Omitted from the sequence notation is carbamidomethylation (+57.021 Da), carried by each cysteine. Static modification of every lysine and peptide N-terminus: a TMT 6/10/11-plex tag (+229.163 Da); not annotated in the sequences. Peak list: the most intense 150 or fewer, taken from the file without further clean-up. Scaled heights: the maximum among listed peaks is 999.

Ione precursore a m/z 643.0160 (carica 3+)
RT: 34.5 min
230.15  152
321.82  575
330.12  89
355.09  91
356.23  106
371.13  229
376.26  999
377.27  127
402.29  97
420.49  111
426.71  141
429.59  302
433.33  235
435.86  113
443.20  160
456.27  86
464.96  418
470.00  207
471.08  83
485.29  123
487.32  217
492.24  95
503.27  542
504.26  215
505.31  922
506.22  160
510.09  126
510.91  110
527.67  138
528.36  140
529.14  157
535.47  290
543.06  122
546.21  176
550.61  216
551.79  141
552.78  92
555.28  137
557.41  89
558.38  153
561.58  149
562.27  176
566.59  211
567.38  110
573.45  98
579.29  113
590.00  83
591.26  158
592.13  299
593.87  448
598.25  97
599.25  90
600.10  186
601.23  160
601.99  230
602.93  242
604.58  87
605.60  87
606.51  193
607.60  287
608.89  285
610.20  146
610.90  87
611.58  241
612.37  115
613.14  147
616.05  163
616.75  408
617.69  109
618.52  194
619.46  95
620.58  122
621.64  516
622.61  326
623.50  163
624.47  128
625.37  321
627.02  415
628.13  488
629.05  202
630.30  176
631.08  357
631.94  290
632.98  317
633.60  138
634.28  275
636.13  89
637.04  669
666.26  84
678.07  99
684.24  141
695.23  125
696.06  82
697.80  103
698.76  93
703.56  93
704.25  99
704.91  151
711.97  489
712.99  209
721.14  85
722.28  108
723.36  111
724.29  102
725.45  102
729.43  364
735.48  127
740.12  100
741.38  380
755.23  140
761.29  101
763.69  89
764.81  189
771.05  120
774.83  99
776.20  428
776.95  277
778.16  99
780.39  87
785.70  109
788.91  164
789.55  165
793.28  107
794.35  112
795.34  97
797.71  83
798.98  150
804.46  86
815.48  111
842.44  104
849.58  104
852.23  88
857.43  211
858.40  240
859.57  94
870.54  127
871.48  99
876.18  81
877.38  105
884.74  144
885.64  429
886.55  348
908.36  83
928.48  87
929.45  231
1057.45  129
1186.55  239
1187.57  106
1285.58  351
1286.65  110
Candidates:
#1 TATPQ[+0.9840]Q[+0.9840]AQEVHEK: strong
#2 TATPQ[+0.9840]QAQ[+0.9840]EVHEK: very weak
Modified residues: deamidation on Q5 and deamidation on Q6; Formula: C77[13C]8H137N19[15N]2O29; Precursor error: +8.4 ppm; Bonds covered: 11 of 12; Organism: Homo sapiens; Observed mass: 1926.026 Da
Matched peaks, taking the likeliest candidate: 376.26 y1; 505.31 y2; 321.82 y3^2; 741.38 y4; 870.54 y5; 535.47 y7^2; 798.98 y12^2; 402.29 b2; 503.27 b3; 729.43 b5; 858.40 b6; 429.59 b6^2; 929.45 b7; 1057.45 b8; 1186.55 b9; 593.87 b9^2; 1285.58 b10; 711.97 b11^2; 776.20 b12^2; 487.32 y2-H2O; 625.37 y3-NH3; 485.29 b3-H2O; 637.04 precursor-H2O^3; 377.27 y1 isotope; 504.26 b3 isotope; 506.22 y2 isotope; 859.57 b6 isotope; 1187.57 b9 isotope; 1286.65 b10 isotope

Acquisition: The sample was obtained from Homo sapiens. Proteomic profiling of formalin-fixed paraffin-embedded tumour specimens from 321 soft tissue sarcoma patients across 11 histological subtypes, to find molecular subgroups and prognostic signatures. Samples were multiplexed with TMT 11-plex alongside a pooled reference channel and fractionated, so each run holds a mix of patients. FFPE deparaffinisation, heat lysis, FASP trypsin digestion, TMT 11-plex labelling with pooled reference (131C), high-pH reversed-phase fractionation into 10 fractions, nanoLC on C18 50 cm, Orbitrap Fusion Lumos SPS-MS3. Recorded for this sample: material: formalin-fixed paraffin-embedded tumour tissue; clinical group: soft tissue sarcoma; mixed: 10 sarcoma patient samples plus pooled reference; fraction: high-pH fraction 05. The proteins had been digested by trypsin. Measured on Orbitrap Fusion Lumos (CID). MS2 resolution: low (0.5 m/z tolerance).